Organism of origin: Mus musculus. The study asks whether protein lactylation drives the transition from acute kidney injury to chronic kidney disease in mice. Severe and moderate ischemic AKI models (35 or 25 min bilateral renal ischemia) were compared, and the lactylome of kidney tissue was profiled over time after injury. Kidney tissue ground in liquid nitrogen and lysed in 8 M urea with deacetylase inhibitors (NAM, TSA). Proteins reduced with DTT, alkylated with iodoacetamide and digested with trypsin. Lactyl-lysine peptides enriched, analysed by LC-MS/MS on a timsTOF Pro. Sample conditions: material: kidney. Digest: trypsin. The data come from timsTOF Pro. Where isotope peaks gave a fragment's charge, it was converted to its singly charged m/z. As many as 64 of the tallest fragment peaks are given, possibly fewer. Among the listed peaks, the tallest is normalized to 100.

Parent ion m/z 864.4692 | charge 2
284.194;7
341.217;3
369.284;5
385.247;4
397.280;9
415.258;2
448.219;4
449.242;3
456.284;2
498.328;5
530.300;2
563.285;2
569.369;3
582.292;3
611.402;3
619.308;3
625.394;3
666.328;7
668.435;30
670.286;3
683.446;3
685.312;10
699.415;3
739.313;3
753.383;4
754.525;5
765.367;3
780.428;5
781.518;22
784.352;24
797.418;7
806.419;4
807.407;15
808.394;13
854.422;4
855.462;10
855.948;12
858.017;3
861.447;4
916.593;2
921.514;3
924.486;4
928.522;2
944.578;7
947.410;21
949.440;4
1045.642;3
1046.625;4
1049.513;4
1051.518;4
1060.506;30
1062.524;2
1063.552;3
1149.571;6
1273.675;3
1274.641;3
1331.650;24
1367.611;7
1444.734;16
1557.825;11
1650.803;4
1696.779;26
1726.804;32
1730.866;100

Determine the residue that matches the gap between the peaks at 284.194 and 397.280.
The spacing of 113.086 matches leucine or isoleucine (L/I), whose residue mass is 113.084.

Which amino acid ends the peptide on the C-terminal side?
Lysine, i.e. K.

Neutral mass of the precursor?
From (m/z − 1.00728) × 2 we get 1726.924 Da.

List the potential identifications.
* VAIIGK[hydroxyisobutyryl]IYTPM[Oxidation]EYK (90%)

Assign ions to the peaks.
m/z 284.19: b3
m/z 369.28: a4
m/z 385.25: int IGK[hydroxyisobutyryl]
m/z 397.28: b4
m/z 498.33: int IIGK[hydroxyisobutyryl]
m/z 619.31: y5-CH4SO
m/z 666.33: y10++
m/z 668.44: b6
m/z 781.52: b7
m/z 784.35: y6
m/z 806.42: y13-NH3++
m/z 855.46: prec-H2O++
m/z 855.95: prec-NH3++
m/z 944.58: b8
m/z 947.41: y7
m/z 1045.64: b9
m/z 1060.51: y8
m/z 1274.64: y9
m/z 1331.65: y10
m/z 1444.73: y11
m/z 1557.83: y12

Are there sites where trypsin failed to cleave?
No site was missed.

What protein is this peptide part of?
Isocitrate dehydrogenase [NAD] subunit, mitochondrial (Idh3b, Q91VA7), residues 108 to 121.